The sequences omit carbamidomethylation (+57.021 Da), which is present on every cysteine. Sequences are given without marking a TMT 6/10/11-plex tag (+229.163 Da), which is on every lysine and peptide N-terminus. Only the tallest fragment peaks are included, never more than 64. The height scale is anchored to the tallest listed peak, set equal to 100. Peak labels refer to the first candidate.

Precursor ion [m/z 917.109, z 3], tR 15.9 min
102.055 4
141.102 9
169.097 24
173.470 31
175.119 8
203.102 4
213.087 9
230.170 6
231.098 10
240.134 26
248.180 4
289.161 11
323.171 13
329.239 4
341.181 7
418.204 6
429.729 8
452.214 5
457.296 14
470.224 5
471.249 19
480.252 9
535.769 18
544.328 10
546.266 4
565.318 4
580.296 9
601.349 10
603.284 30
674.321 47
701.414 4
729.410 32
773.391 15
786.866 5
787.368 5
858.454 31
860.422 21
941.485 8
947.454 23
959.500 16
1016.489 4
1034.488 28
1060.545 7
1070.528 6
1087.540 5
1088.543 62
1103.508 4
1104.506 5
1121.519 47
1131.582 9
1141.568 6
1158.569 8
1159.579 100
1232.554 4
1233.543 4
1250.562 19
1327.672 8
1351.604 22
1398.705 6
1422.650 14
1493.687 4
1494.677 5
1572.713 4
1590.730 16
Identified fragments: 175.12 (y1), 289.16 (y2), 418.20 (y3), 546.27 (y4), 603.28 (y5), 674.32 (y6), 773.39 (y7), 860.42 (y8), 947.45 (y9), 1034.49 (y10), 1121.52 (y11), 1250.56 (y12), 1351.60 (y13), 1422.65 (y14), 1493.69 (y15), 1590.73 (y16), 329.24 (b1), 457.30 (b2), 544.33 (b3), 601.35 (b4), 729.41 (b5), 858.45 (b6), 959.50 (b7), 1088.54 (b8), 1159.58 (b9), 1327.67 (b11), 1398.71 (b12), 1232.55 (y12-H2O), 1233.54 (y12-NH3), 1572.71 (y16-H2O), 786.87 (y16-H2O 2+), 941.49 (b7-H2O), 1070.53 (b8-H2O), 1141.57 (b9-H2O), 701.41 (a5), 1060.55 (a8), 1131.58 (a9), 141.10 (internal AP-CO), 169.10 (internal AP), 203.10 (internal ET-CO), 213.09 (internal ET-H2O), 231.10 (internal ET), 240.13 (internal APA), 341.18 (internal PAAT), 470.22 (internal PAATE), 102.06 (immonium E), 230.17 (intact tag), 787.37 (y16-H2O 2+ M+1)
Candidate peptides:
  VQSGQETEAPAATESSSSVAGQENR | 99%
Mods: only the fixed ones
Chemical formula: C107[13C]4H182N33[15N]O47
Monoisotopic mass: 2748.3001 Da
Share of listed intensity explained: 84%
Bonds covered: 24 of 24
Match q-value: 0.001
Protein match: Peptidase A1 domain-containing protein (CTHT_0050260, G0SBH2)
Position in protein: 530-554
Precursor neutral mass: 2748.305 Da
Order taken from the database: none

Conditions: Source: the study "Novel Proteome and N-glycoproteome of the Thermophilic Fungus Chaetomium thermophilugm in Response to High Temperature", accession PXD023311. The sample derives from Thermochaetoides thermophila. Sample conditions: strain: CGMCC 3.17990; material: mycelium; medium: CCM medium; time: 3 days growth; temperature: 30, 50 and 55 °C mixed in one TMT set; fraction: 2. Digestion: trypsin. Fragment spectra were generated by HCD and measured on Q Exactive Plus.